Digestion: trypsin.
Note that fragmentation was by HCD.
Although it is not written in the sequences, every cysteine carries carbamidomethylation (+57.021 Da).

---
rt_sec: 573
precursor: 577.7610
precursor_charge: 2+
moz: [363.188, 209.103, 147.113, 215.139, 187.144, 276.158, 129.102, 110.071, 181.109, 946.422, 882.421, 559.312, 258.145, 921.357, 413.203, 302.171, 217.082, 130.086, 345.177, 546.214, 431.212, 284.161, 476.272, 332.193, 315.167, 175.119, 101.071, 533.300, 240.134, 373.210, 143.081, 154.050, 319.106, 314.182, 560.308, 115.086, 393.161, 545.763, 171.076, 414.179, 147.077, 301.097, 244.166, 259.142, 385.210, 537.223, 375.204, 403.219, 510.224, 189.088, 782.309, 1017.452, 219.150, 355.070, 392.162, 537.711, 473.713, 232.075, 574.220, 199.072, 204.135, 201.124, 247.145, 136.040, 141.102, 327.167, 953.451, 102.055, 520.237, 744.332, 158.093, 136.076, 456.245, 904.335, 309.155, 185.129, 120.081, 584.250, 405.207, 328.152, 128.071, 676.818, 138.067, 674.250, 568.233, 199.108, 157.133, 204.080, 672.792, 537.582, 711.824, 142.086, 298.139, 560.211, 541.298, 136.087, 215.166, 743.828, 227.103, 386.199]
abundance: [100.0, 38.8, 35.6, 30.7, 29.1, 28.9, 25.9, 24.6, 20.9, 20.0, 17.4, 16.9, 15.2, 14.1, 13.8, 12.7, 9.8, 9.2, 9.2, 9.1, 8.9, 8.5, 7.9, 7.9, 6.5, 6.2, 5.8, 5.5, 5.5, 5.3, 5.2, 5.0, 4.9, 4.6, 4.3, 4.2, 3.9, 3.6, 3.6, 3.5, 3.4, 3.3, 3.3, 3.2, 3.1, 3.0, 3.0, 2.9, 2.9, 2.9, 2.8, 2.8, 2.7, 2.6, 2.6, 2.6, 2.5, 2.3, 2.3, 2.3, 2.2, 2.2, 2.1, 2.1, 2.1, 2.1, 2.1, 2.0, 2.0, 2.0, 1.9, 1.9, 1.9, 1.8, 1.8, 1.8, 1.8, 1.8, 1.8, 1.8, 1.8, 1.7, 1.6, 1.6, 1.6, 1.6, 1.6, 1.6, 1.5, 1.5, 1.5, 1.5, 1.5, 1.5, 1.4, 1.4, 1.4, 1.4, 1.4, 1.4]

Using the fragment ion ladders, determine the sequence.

The 2+ precursor at m/z 577.7610 corresponds to a neutral mass of 1153.507 Da.

y series (read from the C-terminus; start 19.018, water plus a proton):
y1 147.113: +128.095 = K
y2 276.158: +129.045 = E
y3 373.210: +97.052 = P
y4 520.237: +147.027 = M(+15.99)
y(n) 946.422: +426.185 = a gap (residues unknown)
y(n) 1017.452: +71.030 = A
MH+ minus the last y ion: 137.06 = H

b ladder, read from the N-terminal end, beginning with a proton (1.007):
b2 209.103: +208.096 = a gap that fits A + H (order open)
b(n) 782.309: +573.206 = a gap (residues unknown)
Subtracting water and the last b ion from MH+: 354.20 = a gap (residues unknown)

Reading, N- to C-terminus: HA(426.185 Da)M(+15.99)PEK (unresolved stretches are given as masses).

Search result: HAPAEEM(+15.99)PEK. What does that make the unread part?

PAEE accounts for the 426.185 gap (calc. 426.175).
Total: 1153.507 Da calculated, 1153.507 Da from the precursor.

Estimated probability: 0.90
Competing matches: HAP(+15.99)AEEMPEK (confidence 0.05)
What each peak is (best match):
E immonium: 102.055
H immonium: 110.071
y1-H2O: 129.102
y1-NH3: 130.086
y1: 147.113
a2: 181.109
b2: 209.103
APA internal: 240.134
y2-H2O: 258.145
y2: 276.158
PAE internal: 298.139
y3: 373.210
y4-CH4SO: 456.245
y8++: 473.713
y4: 520.237
prec-CH4SO++: 545.763
PAEEM(+15.99) internal: 574.220
b7: 782.309
y8-CH4SO: 882.421
y8: 946.422
y9: 1017.452